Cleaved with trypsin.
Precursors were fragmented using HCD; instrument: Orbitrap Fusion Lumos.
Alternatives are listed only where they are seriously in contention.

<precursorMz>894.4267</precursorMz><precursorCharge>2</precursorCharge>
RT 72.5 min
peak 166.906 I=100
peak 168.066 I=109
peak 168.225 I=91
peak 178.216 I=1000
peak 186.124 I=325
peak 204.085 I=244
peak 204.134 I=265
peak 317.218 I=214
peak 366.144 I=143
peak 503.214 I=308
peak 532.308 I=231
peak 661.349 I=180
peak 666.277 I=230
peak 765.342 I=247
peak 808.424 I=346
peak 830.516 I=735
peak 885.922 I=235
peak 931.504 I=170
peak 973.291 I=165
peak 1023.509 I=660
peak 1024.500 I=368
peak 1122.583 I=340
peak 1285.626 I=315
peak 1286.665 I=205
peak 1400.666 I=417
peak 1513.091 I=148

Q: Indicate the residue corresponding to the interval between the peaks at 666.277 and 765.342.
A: The gap equals 99.065 and corresponds to valine (V), which has a residue mass of 99.068.

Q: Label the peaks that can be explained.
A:
mz,ion
204.134,y2+ +GK
317.218,y3+ +L
532.308,y6+ +GSA
661.349,y7+ +E
808.424,y8+ +F
1023.509,y10+ +SQ
1122.583,y11+ +V
1285.626,y12+ +Y
1400.666,y13+ +D
503.214,b5+
666.277,b6+ +Y
765.342,b7+ +V
186.124,y2-H2O+
885.922,prec-NH3++

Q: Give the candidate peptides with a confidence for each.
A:
1. DSGKDYVSQFEGSALGK [confident, 99%]

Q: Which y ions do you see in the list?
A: y2, y3, y6, y7, y8, y10, y11, y12 and y13.

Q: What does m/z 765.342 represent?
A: The peak at m/z 765.342 comes from b7+, that is, the first 7 residues (DSGKDYV), charge 1+.